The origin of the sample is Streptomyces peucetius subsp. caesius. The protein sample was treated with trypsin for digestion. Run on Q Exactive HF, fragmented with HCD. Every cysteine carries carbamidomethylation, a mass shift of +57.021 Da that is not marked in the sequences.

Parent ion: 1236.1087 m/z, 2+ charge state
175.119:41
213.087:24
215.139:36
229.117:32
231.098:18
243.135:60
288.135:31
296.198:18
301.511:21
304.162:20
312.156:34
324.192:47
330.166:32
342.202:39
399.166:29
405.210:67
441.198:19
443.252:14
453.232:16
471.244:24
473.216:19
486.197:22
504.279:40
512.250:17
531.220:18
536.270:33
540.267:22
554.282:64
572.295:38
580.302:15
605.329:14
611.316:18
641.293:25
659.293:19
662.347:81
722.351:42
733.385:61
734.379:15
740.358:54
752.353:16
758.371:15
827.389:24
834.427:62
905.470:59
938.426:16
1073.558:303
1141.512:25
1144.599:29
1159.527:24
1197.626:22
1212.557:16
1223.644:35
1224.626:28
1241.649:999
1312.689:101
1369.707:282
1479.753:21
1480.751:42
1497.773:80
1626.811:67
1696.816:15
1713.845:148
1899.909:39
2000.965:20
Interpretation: ELVETWSEQGAPAPAATAGTVTER
Reliability: 99%
Modifications: none | Elemental formula: C106H167N29O39 | Monoisotopic mass: 2470.1976 Da | Precursor error: +2.1 ppm | Cleavages seen: 21 of 23
Peak annotations:
1241.65  y13
1073.56  y11
1369.71  y15
1713.85  y18
1312.69  y14
662.35  y6
1497.77  y16
1626.81  y17
405.21  y3
554.28  b5-H2O
834.43  y8
733.39  y7
243.14  b2
905.47  y9
740.36  b6-H2O
324.19  b3-H2O
1480.75  y16-NH3
175.12  y1
504.28  y4
342.20  b3
1899.91  y19
572.30  b5
215.14  a2
1223.64  y13-H2O
312.16  int VET-H2O
330.17  int VET
229.12  int VE
288.14  int TW
1144.60  y12
1224.63  y13-NH3
1141.51  b10-H2O
471.24  b4
1159.53  b10
213.09  int ET-H2O
827.39  b7-H2O
1479.75  y16-H2O
2000.97  y20
304.16  y2
531.22  int WSEQ
231.10  int ET
1212.56  b11-H2O
453.23  b4-H2O
758.37  b6
1696.82  y18-NH3
605.33  y5
443.25  a4